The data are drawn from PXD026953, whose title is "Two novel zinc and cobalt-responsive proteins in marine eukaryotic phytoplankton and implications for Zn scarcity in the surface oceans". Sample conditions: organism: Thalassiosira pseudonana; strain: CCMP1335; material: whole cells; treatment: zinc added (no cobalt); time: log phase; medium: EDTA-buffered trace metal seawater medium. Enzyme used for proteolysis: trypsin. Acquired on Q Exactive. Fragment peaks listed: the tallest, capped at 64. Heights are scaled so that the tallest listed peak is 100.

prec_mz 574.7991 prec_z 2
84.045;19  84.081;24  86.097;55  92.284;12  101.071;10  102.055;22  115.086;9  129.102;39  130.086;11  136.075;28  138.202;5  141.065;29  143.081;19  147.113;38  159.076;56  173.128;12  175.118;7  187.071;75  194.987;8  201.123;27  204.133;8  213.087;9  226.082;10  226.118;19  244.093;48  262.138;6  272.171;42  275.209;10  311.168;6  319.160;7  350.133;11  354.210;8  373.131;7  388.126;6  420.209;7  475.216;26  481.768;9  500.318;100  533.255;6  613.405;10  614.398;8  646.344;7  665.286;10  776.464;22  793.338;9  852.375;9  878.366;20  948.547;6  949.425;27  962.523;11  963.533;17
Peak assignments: E-H2O immonium at 84.045, K-NH3 immonium at 84.081, L/I immonium at 86.097, Q immonium at 101.071, E immonium at 102.055, y1-H2O+ at 129.102, y1-NH3+ at 130.086, Y immonium at 136.075, y1+ at 147.113, a2+ at 159.076, b2+ at 187.071, b3-H2O+ at 226.082, internal-PQ at 226.118, b3+ at 244.093, y2+ at 275.209, internal-GEY at 350.133, b4+ at 373.131, y8++ at 481.768, y4+ at 500.318, y5+ at 613.405, y6+ at 776.464, y8+ at 962.523
Putative peptide: GEGEYIPQKK
Confidence in the match: confident, 99%
PTMs: none
Elemental formula: C51H81N13O17
Monoisotopic mass: 1147.5873 Da
Explained intensity: 63%
Backbone bonds with an ion: 7 of 9
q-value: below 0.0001
Source protein: GS catalytic domain-containing protein (GLNN, B8CGK1)
Residues: 350-359